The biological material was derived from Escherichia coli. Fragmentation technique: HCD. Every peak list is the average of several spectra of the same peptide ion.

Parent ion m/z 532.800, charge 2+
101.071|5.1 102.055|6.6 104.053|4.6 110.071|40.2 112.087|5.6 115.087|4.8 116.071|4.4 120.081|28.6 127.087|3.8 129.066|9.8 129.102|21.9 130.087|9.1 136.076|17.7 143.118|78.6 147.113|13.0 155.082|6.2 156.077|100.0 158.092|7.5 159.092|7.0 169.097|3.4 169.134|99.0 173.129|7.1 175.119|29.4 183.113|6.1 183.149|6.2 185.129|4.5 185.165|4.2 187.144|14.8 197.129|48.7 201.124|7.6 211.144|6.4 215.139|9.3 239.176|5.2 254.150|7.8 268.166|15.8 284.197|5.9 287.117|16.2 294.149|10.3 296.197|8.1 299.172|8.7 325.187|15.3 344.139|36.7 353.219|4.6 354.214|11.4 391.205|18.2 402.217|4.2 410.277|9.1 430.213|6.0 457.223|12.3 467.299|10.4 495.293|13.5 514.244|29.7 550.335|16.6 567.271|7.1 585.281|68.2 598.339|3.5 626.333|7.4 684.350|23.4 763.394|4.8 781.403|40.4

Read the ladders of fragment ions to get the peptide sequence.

Precursor m/z 532.800, charge 2+, neutral mass 1063.585 Da.

y ladder (C-terminus first), start = water + proton (19.018):
y1 156.077: +137.059 = H
y2 287.117: +131.040 = M
y3 344.139: +57.022 = G
y4 457.223: +113.084 = L/I
y5 514.244: +57.021 = G
y6 585.281: +71.037 = A
y7 684.350: +99.069 = V
y8 781.403: +97.053 = P
From: last y ion; to: whole peptide (MH+); difference: 283.19 = residues not identified by this step

Reading, N- to C-terminus: (283.19 Da)PVAGLGMH (unresolved stretches are given as masses). L stands for leucine or isoleucine, which have the same mass.

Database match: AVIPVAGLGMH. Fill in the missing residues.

283.19: AVI, 283.190 by calculation
The peptide's calculated mass is 1063.585 Da.

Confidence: 99%
Fragment matches: 101.071 (AG-CO internal), 104.053 (M immonium), 110.071 (H immonium), 129.066 (AG internal), 143.118 (a2), 156.077 (y1), 169.134 (PV-CO internal), 183.149 (IP-CO internal), 197.129 (PV internal), 211.144 (IP internal), 268.166 (PVA internal), 284.197 (b3), 287.117 (y2), 299.172 (AGLG internal), 325.187 (PVAG internal), 344.139 (y3), 391.205 (y8++), 457.223 (y4), 495.293 (PVAGLG internal), 514.244 (y5), 585.281 (y6), 684.350 (y7), 781.403 (y8)